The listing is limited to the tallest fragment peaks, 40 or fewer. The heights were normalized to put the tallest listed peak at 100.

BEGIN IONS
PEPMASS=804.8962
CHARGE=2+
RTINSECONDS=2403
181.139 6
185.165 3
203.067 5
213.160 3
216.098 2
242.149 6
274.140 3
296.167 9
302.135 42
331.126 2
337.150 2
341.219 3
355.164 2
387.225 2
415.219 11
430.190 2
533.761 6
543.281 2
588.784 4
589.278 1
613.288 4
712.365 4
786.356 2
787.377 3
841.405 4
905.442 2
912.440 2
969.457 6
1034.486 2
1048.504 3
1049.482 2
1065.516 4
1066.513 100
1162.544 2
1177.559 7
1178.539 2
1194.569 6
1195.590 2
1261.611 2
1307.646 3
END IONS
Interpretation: SDVLQPGAEVTTDDR[+6.0201] 0.99
Elemental formula: C59[13C]6H107N19O28
Error: +2.7 ppm
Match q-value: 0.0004
Order not shown by the fragments: S1-D2, T11-D13
Matched peaks: 181.14 y1, 185.17 int(VL-CO), 203.07 b2, 213.16 int(VL), 242.15 int(LQ), 274.14 a3, 296.17 y2, 302.14 b3, 341.22 int(VLQ), 355.16 int(PGAE), 387.23 a4, 415.22 b4, 533.76 y10²⁺, 543.28 b5, 588.78 y11-H2O²⁺, 589.28 y11-NH3²⁺, 613.29 y5, 712.37 y6, 841.41 y7, 912.44 y8, 969.46 y9, 1048.50 y10-H2O, 1049.48 y10-NH3, 1066.51 y10, 1177.56 y11-NH3, 1194.57 y11, 1307.65 y12

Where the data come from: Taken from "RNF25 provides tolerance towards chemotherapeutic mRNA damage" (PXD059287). The sample is from Homo sapiens. Sample conditions: strain: HAP1; material: cells; dose: 5 µM; time: 4 hours; extract: diGly (ubiquitin remnant) peptide enrichment. Proteolysis was carried out with trypsin. The peptide ions were fragmented by HCD; the mass spectrometer was Q Exactive Plus.